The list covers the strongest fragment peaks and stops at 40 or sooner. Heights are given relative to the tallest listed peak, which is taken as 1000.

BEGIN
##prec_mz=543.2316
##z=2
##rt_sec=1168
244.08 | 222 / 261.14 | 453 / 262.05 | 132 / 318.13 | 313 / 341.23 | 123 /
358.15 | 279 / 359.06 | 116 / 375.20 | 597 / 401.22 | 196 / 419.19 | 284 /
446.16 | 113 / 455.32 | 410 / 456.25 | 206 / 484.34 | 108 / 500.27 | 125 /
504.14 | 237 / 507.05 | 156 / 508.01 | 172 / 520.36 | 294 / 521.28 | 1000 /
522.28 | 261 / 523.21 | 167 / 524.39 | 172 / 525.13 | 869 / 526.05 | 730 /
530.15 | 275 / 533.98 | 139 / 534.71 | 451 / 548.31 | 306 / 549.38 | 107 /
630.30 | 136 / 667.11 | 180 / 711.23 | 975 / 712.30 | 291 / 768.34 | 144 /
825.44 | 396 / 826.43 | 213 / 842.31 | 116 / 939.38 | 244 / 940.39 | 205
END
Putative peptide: M[Oxidation]GITEYNNQ
Reliability: firm
Chemical formula: C44H68N12O18S; Calculated mass: 1084.4495 Da; Bond coverage: 6 of 8; Observed mass: 1084.449 Da; Cleavage: one end was not made by the enzyme; Residues whose order the peaks leave open: M1-I3
Interpreted peaks:
mz,ion
261.14,y2 +NQ
375.20,y3 +N
768.34,y6 +TEY
318.13,b3 +M[Oxidation]GI
419.19,b4 +T
548.31,b5 +E
711.23,b6 +Y
825.44,b7 +N
939.38,b8 +N
244.08,y2-NH3
358.15,y3-NH3
401.22,b4-H2O
530.15,b5-H2O
534.71,precursor-H2O^2
549.38,b5 13C
712.30,b6 13C
826.43,b7 13C

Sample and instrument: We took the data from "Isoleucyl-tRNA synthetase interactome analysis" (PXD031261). Sample source (organism): Homo sapiens. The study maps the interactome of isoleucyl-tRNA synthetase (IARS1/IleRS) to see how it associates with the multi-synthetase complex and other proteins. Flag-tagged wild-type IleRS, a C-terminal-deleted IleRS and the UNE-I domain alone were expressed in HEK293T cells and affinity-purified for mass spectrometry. The sample was digested using trypsin. Run on Orbitrap Fusion Lumos. Expect fragment mass errors of up to 0.5 m/z.